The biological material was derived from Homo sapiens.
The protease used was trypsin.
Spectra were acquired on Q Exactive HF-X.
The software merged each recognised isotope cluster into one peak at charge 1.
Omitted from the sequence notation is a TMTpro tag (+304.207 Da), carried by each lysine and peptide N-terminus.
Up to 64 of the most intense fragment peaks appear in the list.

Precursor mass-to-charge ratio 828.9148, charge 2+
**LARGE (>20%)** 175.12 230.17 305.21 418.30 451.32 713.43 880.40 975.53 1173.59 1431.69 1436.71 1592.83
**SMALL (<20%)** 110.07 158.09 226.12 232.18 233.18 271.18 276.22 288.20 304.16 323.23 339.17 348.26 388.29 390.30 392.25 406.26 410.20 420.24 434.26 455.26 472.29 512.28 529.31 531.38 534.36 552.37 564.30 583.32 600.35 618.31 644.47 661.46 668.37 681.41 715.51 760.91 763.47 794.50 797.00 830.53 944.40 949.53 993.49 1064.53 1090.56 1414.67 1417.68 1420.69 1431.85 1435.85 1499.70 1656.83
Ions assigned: 175.12 (y1+ +R), 288.20 (y2+ +I), 472.29 (y4+ +PS), 529.31 (y5+ +G), 600.35 (y6+ +A), 713.43 (y7+ +I), 975.53 (y9+ +FD), 1090.56 (y10+ +D), 420.24 (b1+ +D), 944.40 (b5+), 158.09 (y1-NH3+), 271.18 (y2-NH3+), 455.26 (y4-NH3+), 512.28 (y5-NH3+), 583.32 (y6-NH3+), 1173.59 (y11-CH4SO+), 618.31 (b3-CH4SO+), 880.40 (b5-CH4SO+), 993.49 (b6-CH4SO+), 1064.53 (b7-CH4SO+), 392.25 (a1+), 1656.83 (p+), 226.12 (AGP internal), 305.21 (intact tag)
Shortlist: {"DM[Oxidation]DFDIAGPSIR": "secure"}
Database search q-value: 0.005
Protein: Non-selective voltage-gated ion channel VDAC1 (VDAC1, P21796)
Cleavage: one end was not made by the enzyme